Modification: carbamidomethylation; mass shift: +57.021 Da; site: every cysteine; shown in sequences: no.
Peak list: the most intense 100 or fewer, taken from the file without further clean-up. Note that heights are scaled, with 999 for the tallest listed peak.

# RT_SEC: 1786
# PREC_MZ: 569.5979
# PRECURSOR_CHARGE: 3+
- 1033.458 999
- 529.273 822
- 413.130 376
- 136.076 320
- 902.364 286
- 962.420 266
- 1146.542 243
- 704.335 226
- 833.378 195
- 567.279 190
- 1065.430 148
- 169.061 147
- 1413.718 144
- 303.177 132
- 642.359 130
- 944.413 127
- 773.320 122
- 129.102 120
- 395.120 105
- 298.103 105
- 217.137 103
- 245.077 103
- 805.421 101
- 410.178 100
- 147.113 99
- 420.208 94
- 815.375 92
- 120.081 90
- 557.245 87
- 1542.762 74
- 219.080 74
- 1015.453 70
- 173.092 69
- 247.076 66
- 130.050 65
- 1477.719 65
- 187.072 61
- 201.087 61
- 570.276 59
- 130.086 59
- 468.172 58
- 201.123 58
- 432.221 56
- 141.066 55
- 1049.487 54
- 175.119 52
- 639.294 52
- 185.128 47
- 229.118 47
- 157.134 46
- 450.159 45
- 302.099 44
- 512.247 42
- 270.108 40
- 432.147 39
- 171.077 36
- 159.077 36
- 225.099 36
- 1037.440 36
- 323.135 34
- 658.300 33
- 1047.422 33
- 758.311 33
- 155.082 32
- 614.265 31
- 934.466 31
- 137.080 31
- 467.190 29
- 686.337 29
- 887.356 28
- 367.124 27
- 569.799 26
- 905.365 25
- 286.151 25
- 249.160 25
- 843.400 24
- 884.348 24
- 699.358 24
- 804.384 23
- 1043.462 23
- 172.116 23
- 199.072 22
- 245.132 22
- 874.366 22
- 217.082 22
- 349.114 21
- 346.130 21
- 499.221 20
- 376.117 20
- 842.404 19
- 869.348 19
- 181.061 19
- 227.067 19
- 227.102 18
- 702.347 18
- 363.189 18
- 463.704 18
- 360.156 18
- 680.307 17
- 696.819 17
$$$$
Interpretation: HSGQFTDEYLPEQR
Conf.: confident
Modified residues: none
Monoisotopic mass: 1705.7696 Da
Precursor error: +1.3 ppm
Cleavages seen: 11 of 13
Source protein: Nidogen-2 (NID2, Q14112)
Location: 1344-1357
Residues whose order the peaks leave open: H1-S2, G3-Q4
Matched peaks: 120.081: immonium F | 136.076: immonium Y | 137.080: immonium Y iso1 | 175.119: y1+ | 225.099: b2+ | 286.151: y2-NH3+ | 303.177: y2+ | 410.178: b4+ | 432.221: y3+ | 512.247: y4-NH3+ | 529.273: y4+ | 557.245: b5+ | 642.359: y5+ | 658.300: b6+ | 704.335: y11-H2O++ | 773.320: b7+ | 805.421: y6+ | 874.366: a8+ | 884.348: b8-H2O+ | 902.364: b8+ | 934.466: y7+ | 1047.422: b9-H2O+ | 1049.487: y8+ | 1065.430: b9+
Probably co-isolated: EGEDMIAEEHFGSEK (3+), giving 147.113: y1+ | 187.072: b2+ | 363.189: y3+ | 420.208: y4+ | 567.279: y5+ | 833.378: y7+ | 962.420: y8+ | 1033.458: y9+ | 1146.542: y10+

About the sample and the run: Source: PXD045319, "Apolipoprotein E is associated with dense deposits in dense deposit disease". The sample analysed here came from Homo sapiens. Conditions of this sample: material: laser-microdissected glomeruli (FFPE kidney biopsy). The digest was prepared with trypsin.